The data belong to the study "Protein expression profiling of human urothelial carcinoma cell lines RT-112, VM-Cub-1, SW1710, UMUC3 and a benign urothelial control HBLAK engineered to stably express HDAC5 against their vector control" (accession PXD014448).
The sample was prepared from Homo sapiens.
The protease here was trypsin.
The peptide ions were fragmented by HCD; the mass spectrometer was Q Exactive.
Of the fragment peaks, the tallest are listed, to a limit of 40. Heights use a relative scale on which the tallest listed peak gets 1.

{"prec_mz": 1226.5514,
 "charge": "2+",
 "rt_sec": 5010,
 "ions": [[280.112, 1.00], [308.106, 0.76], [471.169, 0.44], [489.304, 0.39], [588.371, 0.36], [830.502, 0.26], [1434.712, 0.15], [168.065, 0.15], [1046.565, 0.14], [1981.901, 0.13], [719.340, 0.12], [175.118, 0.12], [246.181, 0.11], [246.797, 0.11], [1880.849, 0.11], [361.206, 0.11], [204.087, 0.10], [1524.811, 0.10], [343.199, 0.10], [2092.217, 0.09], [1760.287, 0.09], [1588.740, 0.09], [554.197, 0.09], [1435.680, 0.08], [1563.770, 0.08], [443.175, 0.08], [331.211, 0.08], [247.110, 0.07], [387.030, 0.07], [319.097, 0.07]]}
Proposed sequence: C[Carbamidomethyl]FYTTDTEC[Carbamidomethyl]DLTDEIVKDVK - confident
Modified residues: carbamidomethylation on C1 and carbamidomethylation on C9 | Error: +2.5 ppm | Share of listed intensity explained: 76% | Cleavages seen: 11 of 19 | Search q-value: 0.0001 | Source protein: Tissue factor (F3, P13726)
Annotated peaks: y2 (246.181); y3 (361.206); y4 (489.304); y5 (588.371); y7 (830.502); y9 (1046.565); y12 (1434.712); y13 (1563.770); y16 (1880.849); y17 (1981.901); b2 (308.106); b3 (471.169); y3-H2O (343.199); b4-H2O (554.197); a2 (280.112); a3 (443.175)